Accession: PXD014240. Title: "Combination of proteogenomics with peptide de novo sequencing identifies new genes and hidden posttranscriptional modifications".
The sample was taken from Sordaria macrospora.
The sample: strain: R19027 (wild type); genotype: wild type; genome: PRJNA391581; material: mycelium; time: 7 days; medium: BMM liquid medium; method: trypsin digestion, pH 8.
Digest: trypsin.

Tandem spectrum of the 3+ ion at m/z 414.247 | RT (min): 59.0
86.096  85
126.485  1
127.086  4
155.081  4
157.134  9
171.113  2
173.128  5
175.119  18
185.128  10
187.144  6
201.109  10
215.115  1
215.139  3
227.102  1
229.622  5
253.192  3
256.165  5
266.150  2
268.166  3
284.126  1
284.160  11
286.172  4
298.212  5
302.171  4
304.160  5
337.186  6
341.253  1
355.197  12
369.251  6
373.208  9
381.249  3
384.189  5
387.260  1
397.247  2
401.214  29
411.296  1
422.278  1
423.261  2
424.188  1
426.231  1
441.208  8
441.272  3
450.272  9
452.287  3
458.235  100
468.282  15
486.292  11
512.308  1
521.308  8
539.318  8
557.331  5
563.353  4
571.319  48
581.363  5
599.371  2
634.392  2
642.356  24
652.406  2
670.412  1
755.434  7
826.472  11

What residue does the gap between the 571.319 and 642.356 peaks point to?
The gap is 71.037, which matches alanine (A), residue mass 71.037.

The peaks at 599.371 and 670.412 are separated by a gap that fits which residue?
Peak-to-peak difference 71.041; matches alanine (A), residue mass 71.037.

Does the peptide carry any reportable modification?
No modifications to list.

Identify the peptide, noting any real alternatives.
LSTIALALGPER
Assignment confidence: 0.99

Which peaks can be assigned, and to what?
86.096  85 L/I immonium
126.485  1 unknown
127.086  4 int. GP-CO
155.081  4 int. GP
157.134  9 int. IA-CO
171.113  2 int. LG
173.128  5 a2
175.119  18 y1
185.128  10 int. IA
187.144  6 int. TI-CO
201.109  10 y3(2+)
215.115  1 unknown
215.139  3 int. TI
227.102  1 int. PE
229.622  5 y4(2+)
253.192  3 unknown
256.165  5 int. ALA
266.150  2 unknown
268.166  3 int. LGP
284.126  1 int. GPE
284.160  11 b3-H2O
286.172  4 unknown
298.212  5 int. IAL
302.171  4 b3
304.160  5 y2
337.186  6 unknown
341.253  1 unknown
355.197  12 unknown
369.251  6 int. IALA
373.208  9 int. STIA
381.249  3 unknown
384.189  5 y3-NH3
387.260  1 unknown
397.247  2 b4-H2O
401.214  29 y3
411.296  1 unknown
422.278  1 unknown
423.261  2 unknown
424.188  1 unknown
426.231  1 unknown
441.208  8 y4-NH3
441.272  3 unknown
450.272  9 unknown
452.287  3 unknown
458.235  100 y4
468.282  15 b5-H2O
486.292  11 b5
512.308  1 unknown
521.308  8 unknown
539.318  8 unknown
557.331  5 unknown
563.353  4 unknown
571.319  48 y5
581.363  5 b6-H2O
599.371  2 b6
634.392  2 unknown
642.356  24 y6
652.406  2 b7-H2O
670.412  1 b7
755.434  7 y7
826.472  11 y8

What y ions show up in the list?
y1, y2, y3, y4, y5, y6, y7 and y8.

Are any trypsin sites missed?
Count: 0.